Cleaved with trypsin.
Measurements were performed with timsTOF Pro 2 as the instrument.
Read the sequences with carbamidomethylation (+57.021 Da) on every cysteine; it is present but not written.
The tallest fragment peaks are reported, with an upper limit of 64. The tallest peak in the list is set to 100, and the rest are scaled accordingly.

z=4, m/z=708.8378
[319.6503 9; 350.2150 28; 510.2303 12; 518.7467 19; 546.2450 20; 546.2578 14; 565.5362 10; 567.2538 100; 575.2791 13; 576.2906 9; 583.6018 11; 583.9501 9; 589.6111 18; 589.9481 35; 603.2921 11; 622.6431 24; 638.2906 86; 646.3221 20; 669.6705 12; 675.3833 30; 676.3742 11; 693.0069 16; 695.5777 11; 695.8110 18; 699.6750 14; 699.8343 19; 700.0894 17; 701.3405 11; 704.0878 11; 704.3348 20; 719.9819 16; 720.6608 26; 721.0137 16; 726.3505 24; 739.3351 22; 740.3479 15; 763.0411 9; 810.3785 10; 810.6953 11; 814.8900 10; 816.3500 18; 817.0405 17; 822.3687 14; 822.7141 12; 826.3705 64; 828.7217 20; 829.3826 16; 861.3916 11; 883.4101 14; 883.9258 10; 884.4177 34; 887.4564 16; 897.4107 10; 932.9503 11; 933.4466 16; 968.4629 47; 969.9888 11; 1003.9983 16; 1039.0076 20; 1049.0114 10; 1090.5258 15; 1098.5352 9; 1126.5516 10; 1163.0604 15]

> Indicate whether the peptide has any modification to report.
Yes. The peptide carries the following: oxidation on M9 and oxidation on M23.

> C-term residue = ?
That is arginine (R).

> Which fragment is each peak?
510.2303: y4, 567.2538: y5 +G, 638.2906: y6 +A, 319.6503: y6(2+), 739.3351: y7 +T, 826.3705: y8 +S, 897.4107: y9 +A, 968.4629: y10 +A, 719.9819: y20(3+), 350.2150: b3 +VHI, 675.3833: b6 +PVE, 887.4564: b8 +PD, 546.2578: b10(2+) +M(+15.99)G, 603.2921: b11(2+) +N, 883.4101: b15(2+), 932.9503: b16(2+) +V, 1003.9983: b18(2+) +AA, 669.6705: b18(3+), 810.3785: b14-NH3(2+), 1039.0076: b19-NH3(2+), 704.3348: parent-H2O(4+), 933.4466: b16(2+) 13C

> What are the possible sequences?
VHIPVEPDM(+15.99)GNFRQEVAASTAGM(+15.99)STR
Confidence: 99%

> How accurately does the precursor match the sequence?
We calculate m/z 708.8405, so the error is -3.9 ppm.

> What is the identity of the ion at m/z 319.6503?
The annotation at m/z 319.6503 is y6(2+), which stands for the last 6 residues (AGMSTR), charge 2+.

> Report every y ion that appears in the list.
y4, y5, y6, y7, y8, y9, y10 and y20.

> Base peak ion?
m/z: 567.2538 | Ion: y5 | Description: the last 5 residues (GMSTR), charge 1+